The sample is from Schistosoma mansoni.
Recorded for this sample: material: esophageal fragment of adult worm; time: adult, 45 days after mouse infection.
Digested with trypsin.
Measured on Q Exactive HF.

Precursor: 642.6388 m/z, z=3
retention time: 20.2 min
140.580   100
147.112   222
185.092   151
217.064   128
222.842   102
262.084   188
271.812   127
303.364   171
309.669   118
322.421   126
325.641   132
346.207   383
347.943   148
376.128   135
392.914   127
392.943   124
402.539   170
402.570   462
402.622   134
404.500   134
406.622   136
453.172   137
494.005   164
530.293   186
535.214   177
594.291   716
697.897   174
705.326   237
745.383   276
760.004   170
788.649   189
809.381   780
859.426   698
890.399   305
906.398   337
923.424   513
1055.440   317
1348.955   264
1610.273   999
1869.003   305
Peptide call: M[+15.9949]NNKPSTTLNSQTM[+15.9949]AQK
Confidence: 99%
Elemental formula: C76H132N24O30S2
Calculated mass: 1924.8983 Da
Error: -1.9 ppm
Matched intensity: 48%
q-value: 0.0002
Precursor neutral mass: 1924.895 Da
Stretches of unproven order: M1-N2, K4-T8, S11-Q12, T13-M14, A15-Q16
Annotated peaks:
147.112: y1
262.084: b2
346.207: y3
376.128: b3
530.293: y5-CH4SO
594.291: y5
705.326: y6-NH3
745.383: y7-CH4SO
809.381: y7
859.426: y8-CH4SO
890.399: b8
906.398: y8-NH3
923.424: y8